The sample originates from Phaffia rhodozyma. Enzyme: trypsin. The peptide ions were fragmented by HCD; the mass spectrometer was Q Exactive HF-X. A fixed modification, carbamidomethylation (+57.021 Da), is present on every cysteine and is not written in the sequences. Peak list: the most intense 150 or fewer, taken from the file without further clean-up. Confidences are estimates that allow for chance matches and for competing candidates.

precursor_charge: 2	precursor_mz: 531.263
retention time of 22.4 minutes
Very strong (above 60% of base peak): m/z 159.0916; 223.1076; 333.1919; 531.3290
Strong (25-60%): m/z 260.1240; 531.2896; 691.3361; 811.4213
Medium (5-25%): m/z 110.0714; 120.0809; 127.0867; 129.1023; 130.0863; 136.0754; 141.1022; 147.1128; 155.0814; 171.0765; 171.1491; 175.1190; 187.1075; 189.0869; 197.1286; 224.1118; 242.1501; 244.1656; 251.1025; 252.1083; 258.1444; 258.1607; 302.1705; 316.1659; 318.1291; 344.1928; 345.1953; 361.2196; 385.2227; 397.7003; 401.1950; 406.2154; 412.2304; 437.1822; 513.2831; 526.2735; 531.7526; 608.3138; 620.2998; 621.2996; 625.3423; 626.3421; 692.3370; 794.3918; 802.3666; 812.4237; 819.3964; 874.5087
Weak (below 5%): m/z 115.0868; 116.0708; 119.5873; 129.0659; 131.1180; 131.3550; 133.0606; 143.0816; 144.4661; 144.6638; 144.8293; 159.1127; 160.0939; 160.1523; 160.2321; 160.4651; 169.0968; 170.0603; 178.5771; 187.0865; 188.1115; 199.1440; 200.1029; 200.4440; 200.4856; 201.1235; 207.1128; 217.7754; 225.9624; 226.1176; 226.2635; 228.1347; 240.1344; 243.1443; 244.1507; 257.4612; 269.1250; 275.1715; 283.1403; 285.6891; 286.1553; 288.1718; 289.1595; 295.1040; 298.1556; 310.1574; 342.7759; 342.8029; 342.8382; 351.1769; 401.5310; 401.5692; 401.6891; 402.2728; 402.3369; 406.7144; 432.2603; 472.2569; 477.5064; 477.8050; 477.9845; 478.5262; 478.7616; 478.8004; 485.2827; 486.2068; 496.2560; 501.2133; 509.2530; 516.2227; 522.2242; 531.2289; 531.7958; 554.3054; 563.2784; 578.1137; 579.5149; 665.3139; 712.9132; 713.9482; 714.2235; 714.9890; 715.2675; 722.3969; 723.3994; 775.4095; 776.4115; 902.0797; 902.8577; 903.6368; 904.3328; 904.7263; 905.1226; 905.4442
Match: SYWVNHQK (99%)
Modifications: none; Monoisotopic mass: 1060.5090 Da; Intensity explained: 31%; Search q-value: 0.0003; Precursor neutral mass: 1060.511 Da
Labelled peaks:
- Imm-H, 110.0714
- y1-H2O, 129.1023
- y1-NH3, 130.0863
- Imm-Y, 136.0754
- y1, 147.1128
- Imm-W, 159.0916
- Imm-W M+1, 160.0939
- a2, 223.1076
- a2 M+1, 224.1118
- b2, 251.1025
- y2-NH3, 258.1444
- y2, 275.1715
- VNH internal, 351.1769
- y6-NH3(2+), 397.7003
- y6(2+), 406.2154
- y6(2+) M+1, 406.7144
- y3, 412.2304
- b3, 437.1822
- y4, 526.2735
- y5-NH3, 608.3138
- y5, 625.3423
- y5 M+1, 626.3421
- y6-NH3, 794.3918
- y6, 811.4213
- y6 M+1, 812.4237